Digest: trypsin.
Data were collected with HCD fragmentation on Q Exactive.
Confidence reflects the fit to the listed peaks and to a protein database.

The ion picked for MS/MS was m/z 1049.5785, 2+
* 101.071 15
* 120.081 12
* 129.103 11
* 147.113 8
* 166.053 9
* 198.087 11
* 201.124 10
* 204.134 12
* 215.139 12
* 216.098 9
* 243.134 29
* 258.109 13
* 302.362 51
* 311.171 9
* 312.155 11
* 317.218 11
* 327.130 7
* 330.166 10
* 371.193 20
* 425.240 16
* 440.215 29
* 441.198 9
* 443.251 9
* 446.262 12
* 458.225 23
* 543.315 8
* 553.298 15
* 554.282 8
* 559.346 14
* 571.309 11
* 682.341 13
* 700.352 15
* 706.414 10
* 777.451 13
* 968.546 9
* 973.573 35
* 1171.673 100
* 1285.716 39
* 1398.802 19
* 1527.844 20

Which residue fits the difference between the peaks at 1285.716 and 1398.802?
The gap comes to 113.086. The residue that fits is leucine or isoleucine (L/I), residue mass 113.084.

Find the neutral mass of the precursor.
In daltons, 2097.142, from (m/z − 1.00728) × 2.

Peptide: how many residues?
It has 19 residues.

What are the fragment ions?
147.11 -> y1, 204.13 -> y2, 317.22 -> y3, 446.26 -> y4, 559.35 -> y5, 706.41 -> y6, 777.45 -> y7, 973.57 -> y9, 1171.67 -> y11, 1285.72 -> y12, 1398.80 -> y13, 1527.84 -> y14, 243.13 -> b2, 371.19 -> b3, 458.23 -> b4, 571.31 -> b5, 700.35 -> b6, 129.10 -> y1-H2O, 440.22 -> b4-H2O, 441.20 -> b4-NH3, 553.30 -> b5-H2O, 554.28 -> b5-NH3, 682.34 -> b6-H2O, 215.14 -> a2, 543.32 -> a5, 198.09 -> internal QS-H2O, 201.12 -> internal SI, 216.10 -> internal QS, 258.11 -> internal EQ, 312.16 -> internal SIE-H2O, 330.17 -> internal SIE, 443.25 -> internal SIEL, 101.07 -> immonium Q, 120.08 -> immonium F

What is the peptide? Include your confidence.
LEQSIELNPTPVAFIELGK (0.99)

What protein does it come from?
Protoporphyrinogen oxidase (I8Y58_002106, A0AAN5R5N5), residues 349 to 367; the same sequence is also encoded elsewhere (other genes: 3).